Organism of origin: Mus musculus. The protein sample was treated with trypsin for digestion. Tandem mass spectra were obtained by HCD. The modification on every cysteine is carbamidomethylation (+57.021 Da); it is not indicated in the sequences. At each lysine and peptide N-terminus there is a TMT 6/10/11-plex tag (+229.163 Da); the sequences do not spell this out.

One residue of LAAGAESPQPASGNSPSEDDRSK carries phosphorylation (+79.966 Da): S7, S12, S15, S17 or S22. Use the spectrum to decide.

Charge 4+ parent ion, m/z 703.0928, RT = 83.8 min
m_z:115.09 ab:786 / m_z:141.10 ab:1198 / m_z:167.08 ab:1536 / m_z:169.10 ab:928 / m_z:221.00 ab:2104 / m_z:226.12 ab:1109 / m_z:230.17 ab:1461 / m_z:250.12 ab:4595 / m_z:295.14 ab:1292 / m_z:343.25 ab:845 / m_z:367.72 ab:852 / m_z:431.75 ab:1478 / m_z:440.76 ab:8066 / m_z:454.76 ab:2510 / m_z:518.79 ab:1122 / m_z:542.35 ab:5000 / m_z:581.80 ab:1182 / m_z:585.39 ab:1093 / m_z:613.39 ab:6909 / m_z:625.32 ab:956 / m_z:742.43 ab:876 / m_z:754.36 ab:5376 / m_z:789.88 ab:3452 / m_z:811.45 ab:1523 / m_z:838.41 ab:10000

The modified site is S7, giving LAAGAES(+79.97)PQPASGNSPSEDDRSK. ion(s): y12^2 at 754.36, y13^2 at 789.88 and y14^2 at 838.41 | fits: S7 | does not fit: S12. The ion evidence from y12^2 at 754.36, y13^2 at 789.88 and y14^2 at 838.41 matches a modified S7 and not a modification on S15. On the basis of y12^2 at 754.36, y13^2 at 789.88 and y14^2 at 838.41, the site that fits is S7, not S17.

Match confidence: secure
Peak labels: 838.41 = y14^2 | 613.39 = b5 | 754.36 = y12^2 | 542.35 = b4 | 789.88 = y13^2 | 811.45 = b7-H3PO4 | 230.17 = intact tag | 141.10 = internal PA-CO | 581.80 = y8^2 | 226.12 = internal PQ | 585.39 = a5 | 625.32 = y9^2 | 169.10 = internal PA | 742.43 = b6 | 367.72 = y4^2 | 343.25 = b1